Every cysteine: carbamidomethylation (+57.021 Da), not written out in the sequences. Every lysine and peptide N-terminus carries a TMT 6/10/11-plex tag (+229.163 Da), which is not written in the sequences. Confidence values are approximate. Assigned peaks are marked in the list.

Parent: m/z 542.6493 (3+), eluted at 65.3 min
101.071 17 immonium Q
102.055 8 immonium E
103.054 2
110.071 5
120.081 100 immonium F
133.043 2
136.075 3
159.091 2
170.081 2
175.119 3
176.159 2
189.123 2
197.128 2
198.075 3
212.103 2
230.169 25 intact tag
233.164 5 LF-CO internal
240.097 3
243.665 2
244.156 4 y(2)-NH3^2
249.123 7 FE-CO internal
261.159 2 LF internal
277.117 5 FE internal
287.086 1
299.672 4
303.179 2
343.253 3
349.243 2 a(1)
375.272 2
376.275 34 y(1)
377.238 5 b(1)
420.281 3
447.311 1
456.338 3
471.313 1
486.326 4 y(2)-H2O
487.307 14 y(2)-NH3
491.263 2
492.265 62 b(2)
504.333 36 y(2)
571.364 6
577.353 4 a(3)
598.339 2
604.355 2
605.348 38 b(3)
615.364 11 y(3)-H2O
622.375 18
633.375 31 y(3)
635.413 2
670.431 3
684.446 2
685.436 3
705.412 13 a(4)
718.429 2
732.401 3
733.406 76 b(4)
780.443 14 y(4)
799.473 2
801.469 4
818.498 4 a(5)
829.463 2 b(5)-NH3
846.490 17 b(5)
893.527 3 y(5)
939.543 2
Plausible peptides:
#1 FDLQLFEQK, 0.99
Elemental formula: C71[13C]8H122N14[15N]2O20
Calculated monoisotopic mass: 1624.9230 Da
Mass error: +1.9 ppm
Explained intensity: 84%
Bonds covered: 8 of 8
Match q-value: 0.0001
Neutral mass: 1624.926 Da
Order not fixed by the main ion series: none

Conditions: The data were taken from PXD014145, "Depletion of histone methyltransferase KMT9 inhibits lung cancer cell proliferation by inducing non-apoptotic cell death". Material from Homo sapiens was analysed. Enzyme used for proteolysis: trypsin. Instrument: Q Exactive, HCD.